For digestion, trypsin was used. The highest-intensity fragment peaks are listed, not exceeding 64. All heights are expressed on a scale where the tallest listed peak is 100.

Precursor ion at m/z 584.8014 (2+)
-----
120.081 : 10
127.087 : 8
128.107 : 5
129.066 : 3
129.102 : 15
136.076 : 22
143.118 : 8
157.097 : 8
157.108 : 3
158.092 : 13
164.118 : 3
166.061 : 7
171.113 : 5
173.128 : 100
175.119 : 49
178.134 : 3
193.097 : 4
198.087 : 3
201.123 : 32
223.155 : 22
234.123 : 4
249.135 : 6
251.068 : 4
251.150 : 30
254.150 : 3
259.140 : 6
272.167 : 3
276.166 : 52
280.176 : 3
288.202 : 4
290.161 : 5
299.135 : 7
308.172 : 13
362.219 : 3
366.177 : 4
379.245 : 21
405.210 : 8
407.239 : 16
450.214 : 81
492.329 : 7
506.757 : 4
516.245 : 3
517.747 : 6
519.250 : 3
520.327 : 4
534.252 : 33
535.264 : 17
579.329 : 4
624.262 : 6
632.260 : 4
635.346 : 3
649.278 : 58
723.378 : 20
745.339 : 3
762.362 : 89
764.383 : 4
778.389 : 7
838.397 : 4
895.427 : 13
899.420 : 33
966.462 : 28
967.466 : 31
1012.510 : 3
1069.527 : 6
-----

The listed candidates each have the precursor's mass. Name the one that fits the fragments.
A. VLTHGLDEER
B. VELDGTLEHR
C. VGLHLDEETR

Selected: C, VGLHLDEETR. b and y ions matched to peaks: 3 for A, 3 for B and 16 for C.

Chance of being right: 0.99
Ion assignments: {"129.102": "a2", "143.118": "internal GL-CO", "157.097": "b2", "157.108": "y1-H2O", "158.092": "y1-NH3", "171.113": "internal GL", "175.119": "y1", "223.155": "internal LH-CO", "251.150": "internal LH", "259.140": "y2-NH3", "276.166": "y2", "308.172": "internal GLH", "366.177": "internal HLD", "379.245": "a4", "405.210": "y3", "407.239": "b4", "450.214": "y7(2+)", "492.329": "a5", "506.757": "y8(2+)", "516.245": "y4-H2O", "520.327": "b5", "534.252": "y4", "535.264": "y9(2+)", "635.346": "b6", "649.278": "y5", "745.339": "y6-NH3", "762.362": "y6", "899.420": "y7", "1012.510": "y8", "1069.527": "y9"}